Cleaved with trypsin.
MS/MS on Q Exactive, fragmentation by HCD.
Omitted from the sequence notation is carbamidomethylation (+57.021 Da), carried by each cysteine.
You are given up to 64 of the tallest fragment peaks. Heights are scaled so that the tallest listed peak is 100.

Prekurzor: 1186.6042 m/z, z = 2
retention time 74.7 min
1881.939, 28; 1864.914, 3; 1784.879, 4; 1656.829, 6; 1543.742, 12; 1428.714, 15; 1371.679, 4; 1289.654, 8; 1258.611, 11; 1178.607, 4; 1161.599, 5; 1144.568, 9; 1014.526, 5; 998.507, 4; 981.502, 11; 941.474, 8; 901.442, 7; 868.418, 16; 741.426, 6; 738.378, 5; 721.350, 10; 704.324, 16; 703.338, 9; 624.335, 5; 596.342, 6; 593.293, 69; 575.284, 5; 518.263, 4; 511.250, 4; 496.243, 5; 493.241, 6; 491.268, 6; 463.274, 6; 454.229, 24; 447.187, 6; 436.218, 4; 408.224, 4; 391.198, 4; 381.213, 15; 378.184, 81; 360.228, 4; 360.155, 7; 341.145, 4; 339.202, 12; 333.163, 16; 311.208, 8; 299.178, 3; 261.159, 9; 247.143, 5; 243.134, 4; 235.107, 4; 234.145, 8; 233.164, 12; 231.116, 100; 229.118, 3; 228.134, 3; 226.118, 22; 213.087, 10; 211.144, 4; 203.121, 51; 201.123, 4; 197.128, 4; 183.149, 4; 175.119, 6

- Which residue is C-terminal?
  Lysine, K.

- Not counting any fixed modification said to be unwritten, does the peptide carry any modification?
  No, nothing to report.

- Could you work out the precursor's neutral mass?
  Neutral mass = 2 × (m/z − 1.00728) = 2371.194 Da.

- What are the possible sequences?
  MVFLPGALDGLNYLFQPDFSK - 99%

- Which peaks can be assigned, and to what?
  int. LP-CO = 183.149, int. LD-CO = 201.123, a2 = 203.121, int. LP = 211.144, int. PD = 213.087, int. QP = 226.118, int. LN = 228.134, int. LD = 229.118, b2 = 231.116, int. FL-CO = 233.164, y2 = 234.145, int. FS = 235.107, int. VF = 247.143, int. FL = 261.159, int. LPGA = 339.202, int. QPD = 341.145, int. PDF = 360.155, int. VFL = 360.228, b3 = 378.184, y3 = 381.213, int. LNY = 391.198, int. PDFS = 447.187, int. PGALD = 454.229, a4 = 463.274, b4 = 491.268, y4 = 496.243, int. PGALDG = 511.250, y5-H2O = 575.284, y5 = 593.293, y6-H2O = 703.338, y6-NH3 = 704.324, y6 = 721.350, y7 = 868.418, y17++ = 941.474, y8 = 981.502, y9 = 1144.568, y10 = 1258.611, y12 = 1428.714, y13 = 1543.742, y14 = 1656.829, y16 = 1784.879, y17-NH3 = 1864.914, y17 = 1881.939

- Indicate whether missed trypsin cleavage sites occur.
  No.

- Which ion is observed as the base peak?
  m/z 231.116 corresponds to b2, i.e. the first 2 residues (MV), charge 1+.

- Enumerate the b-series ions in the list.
  b2, b3 and b4.